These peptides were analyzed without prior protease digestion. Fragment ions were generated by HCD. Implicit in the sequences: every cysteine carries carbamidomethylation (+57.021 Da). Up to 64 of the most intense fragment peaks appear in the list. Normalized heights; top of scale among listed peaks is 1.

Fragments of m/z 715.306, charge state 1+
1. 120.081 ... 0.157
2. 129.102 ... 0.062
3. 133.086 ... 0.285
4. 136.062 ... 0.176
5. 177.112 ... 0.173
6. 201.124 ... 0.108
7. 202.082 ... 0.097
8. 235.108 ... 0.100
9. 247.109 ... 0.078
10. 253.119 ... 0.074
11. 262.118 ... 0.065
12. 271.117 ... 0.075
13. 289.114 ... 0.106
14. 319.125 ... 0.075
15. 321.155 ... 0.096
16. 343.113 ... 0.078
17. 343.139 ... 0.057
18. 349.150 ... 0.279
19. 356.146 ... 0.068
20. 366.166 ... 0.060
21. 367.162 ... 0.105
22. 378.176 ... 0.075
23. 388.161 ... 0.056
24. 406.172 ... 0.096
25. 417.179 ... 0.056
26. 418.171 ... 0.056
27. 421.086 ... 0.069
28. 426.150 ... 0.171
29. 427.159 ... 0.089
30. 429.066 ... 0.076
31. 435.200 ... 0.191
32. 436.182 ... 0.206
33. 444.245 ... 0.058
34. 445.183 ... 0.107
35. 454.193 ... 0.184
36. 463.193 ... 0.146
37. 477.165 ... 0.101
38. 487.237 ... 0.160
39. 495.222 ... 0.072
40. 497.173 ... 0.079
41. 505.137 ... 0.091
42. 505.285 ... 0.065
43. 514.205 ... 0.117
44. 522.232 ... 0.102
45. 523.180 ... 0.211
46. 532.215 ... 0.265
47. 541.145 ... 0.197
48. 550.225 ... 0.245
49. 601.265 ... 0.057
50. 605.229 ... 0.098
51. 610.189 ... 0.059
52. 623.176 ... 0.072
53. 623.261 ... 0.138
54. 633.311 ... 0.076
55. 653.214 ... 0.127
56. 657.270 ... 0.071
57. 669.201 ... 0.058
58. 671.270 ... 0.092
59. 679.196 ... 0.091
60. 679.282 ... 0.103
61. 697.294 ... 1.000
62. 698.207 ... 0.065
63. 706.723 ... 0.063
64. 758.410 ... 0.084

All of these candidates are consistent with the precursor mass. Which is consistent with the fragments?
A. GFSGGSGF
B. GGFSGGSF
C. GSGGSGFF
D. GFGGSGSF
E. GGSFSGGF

Choice B (GGFSGGSF).

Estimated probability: 0.99
Assigned peaks: 120.08 (Imm-F); 202.08 (int(SGG)); 235.11 (y2-H2O); 253.12 (y2); 262.12 (b3); 289.11 (int(SGGS)); 321.16 (a4); 349.15 (b4); 367.16 (y4); 378.18 (a5); 388.16 (b5-H2O); 406.17 (b5); 435.20 (a6); 436.18 (y5-H2O); 445.18 (b6-H2O); 454.19 (y5); 463.19 (b6); 522.23 (a7); 532.22 (b7-H2O); 550.23 (b7); 601.27 (y6); 697.29 (precursor-H2O)